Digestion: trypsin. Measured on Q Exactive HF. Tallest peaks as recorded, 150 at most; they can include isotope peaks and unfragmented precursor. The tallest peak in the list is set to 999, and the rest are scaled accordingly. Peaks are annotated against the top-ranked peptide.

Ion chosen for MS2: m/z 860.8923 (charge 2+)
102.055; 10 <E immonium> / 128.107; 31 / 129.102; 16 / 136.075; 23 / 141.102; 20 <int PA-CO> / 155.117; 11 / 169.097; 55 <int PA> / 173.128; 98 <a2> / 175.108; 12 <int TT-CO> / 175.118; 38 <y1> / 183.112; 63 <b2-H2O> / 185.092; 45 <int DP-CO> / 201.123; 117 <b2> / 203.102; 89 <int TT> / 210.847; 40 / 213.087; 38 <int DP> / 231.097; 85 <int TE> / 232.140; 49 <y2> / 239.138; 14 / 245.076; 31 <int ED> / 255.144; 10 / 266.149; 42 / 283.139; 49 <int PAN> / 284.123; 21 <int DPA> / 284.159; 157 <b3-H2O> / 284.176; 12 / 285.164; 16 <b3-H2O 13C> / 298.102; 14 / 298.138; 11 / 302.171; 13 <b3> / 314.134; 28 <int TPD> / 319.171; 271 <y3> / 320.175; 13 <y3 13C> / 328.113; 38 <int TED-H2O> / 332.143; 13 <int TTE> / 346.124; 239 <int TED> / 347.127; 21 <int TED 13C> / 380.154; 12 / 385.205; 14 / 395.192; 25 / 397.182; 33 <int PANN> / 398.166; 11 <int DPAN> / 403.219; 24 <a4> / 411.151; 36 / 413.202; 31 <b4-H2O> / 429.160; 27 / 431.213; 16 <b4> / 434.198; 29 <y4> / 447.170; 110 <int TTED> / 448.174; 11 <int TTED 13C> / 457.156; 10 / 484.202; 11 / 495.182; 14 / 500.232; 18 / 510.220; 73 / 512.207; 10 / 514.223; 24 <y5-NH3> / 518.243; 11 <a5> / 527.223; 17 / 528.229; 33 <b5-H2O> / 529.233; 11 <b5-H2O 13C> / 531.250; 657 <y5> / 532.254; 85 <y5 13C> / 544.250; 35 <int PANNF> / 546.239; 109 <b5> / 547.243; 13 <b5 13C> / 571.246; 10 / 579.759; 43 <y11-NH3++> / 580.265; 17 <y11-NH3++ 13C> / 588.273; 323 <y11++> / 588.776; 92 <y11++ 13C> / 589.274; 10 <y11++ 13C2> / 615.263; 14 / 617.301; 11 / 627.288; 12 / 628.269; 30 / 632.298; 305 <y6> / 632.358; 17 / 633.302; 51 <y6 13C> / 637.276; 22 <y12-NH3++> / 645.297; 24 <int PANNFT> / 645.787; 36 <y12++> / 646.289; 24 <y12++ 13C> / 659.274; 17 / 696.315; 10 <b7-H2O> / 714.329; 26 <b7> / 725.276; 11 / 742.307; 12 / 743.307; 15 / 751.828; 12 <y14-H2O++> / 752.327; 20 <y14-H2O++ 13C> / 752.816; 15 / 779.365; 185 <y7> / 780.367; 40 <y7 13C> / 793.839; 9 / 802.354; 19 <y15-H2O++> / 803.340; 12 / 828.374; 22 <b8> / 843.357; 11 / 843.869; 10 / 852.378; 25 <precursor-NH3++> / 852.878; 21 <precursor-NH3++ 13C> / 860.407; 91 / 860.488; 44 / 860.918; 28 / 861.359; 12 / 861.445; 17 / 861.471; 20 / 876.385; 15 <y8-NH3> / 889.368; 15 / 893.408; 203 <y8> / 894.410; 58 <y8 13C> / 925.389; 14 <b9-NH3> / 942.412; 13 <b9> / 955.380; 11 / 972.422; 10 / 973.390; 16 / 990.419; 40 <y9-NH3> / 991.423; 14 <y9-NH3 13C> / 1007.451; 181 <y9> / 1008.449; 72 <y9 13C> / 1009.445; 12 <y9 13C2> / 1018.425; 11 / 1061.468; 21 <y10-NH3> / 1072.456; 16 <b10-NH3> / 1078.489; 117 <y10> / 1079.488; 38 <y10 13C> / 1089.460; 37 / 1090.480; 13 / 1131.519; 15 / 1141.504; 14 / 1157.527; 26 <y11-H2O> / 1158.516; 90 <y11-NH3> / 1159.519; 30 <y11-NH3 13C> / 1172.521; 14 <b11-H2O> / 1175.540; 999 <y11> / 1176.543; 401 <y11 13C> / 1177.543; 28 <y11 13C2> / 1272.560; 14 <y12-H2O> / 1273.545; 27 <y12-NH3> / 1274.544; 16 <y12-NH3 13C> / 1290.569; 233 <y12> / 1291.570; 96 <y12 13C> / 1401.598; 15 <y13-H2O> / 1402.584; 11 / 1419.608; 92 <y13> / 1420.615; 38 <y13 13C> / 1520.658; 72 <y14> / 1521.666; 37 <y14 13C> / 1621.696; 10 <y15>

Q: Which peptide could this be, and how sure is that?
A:
  VTTEDPANNFTPDSGR, 99%

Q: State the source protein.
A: Pyruvate carboxylase (LOC116302224, A0A6P8IKJ8, Actinia tenebrosa), residues 391 to 406.